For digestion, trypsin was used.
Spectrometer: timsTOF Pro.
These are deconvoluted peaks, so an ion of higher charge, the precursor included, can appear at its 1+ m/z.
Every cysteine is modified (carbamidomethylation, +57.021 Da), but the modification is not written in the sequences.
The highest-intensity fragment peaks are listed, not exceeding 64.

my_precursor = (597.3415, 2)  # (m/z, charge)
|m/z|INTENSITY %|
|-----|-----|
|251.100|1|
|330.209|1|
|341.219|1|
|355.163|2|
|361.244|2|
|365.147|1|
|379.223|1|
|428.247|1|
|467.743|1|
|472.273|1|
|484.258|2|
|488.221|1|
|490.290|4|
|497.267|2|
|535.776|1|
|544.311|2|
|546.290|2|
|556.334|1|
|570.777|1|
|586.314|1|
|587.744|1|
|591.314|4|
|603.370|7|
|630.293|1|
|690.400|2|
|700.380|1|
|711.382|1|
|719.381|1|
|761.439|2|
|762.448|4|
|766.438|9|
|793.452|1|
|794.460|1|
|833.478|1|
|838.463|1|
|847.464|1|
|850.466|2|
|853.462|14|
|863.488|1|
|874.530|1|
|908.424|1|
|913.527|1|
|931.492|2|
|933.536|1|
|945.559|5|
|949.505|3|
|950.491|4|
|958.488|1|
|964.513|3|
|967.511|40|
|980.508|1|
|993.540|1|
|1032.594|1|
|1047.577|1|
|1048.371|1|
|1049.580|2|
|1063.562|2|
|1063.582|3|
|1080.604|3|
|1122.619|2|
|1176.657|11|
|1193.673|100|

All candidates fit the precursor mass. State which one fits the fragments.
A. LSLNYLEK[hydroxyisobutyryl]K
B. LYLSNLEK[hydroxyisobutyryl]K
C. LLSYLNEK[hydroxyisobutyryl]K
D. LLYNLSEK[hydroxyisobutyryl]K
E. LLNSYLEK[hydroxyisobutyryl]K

Answer E: LLNSYLEK[hydroxyisobutyryl]K. Counting the matched b and y ions gives 8 for A, 6 for B, 6 for C, 7 for D and 12 for E.

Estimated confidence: 0.90
What each peak is: 341.22 (b(3)) | 361.24 (y(2)) | 365.15 (int. NSY) | 428.25 (b(4)) | 472.27 (y(3)-H2O) | 484.26 (y(7)^2) | 490.29 (y(3)) | 591.31 (b(5)) | 603.37 (y(4)) | 766.44 (y(5)) | 853.46 (y(6)) | 949.51 (y(7)-H2O) | 950.49 (y(7)-NH3) | 967.51 (y(7)) | 1047.58 (b(8)) | 1063.56 (y(8)-NH3) | 1080.60 (y(8)) | 1193.67 (parent)